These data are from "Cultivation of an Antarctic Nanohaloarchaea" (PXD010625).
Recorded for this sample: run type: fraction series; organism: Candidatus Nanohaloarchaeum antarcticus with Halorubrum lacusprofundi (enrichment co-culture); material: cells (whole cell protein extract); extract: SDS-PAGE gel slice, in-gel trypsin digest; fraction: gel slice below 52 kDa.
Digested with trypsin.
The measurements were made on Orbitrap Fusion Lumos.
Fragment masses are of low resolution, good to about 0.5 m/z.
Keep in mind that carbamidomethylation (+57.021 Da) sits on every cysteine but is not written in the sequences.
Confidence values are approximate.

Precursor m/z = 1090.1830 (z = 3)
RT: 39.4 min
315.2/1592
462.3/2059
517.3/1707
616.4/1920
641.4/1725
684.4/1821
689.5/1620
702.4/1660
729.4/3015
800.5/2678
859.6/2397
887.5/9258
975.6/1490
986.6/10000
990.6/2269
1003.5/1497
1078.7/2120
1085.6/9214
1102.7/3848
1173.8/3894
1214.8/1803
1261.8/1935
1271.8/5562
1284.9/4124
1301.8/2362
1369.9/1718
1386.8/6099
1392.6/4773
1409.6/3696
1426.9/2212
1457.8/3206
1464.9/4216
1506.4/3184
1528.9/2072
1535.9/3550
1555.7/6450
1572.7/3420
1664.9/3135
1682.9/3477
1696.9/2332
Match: QEGTSDEYVREDYPAAADGEVVSALVAAAER [99%]
Formula: C138H214N38O54 | Calculated monoisotopic mass: 3267.5168 Da | Precursor mass error: +3.2 ppm | Explained intensity: 65% | Cleavages seen: 17 of 30
Matched peaks:
986.6: y10
887.5: y9
1085.6: y11
1555.7: b13-NH3
1386.8: y14
1271.8: y13
1392.6: b12-NH3
1409.6: b12
1572.7: b13
1457.8: y15
1506.4: y29 2+
729.4: y7
800.5: y8
1696.9: y18
990.6: b18-H2O 2+
1426.9: y27 2+
1528.9: y16
1261.8: y24 2+ or b24-H2O 2+
616.4: y6
1214.8: y12
517.3: y5
315.2: b3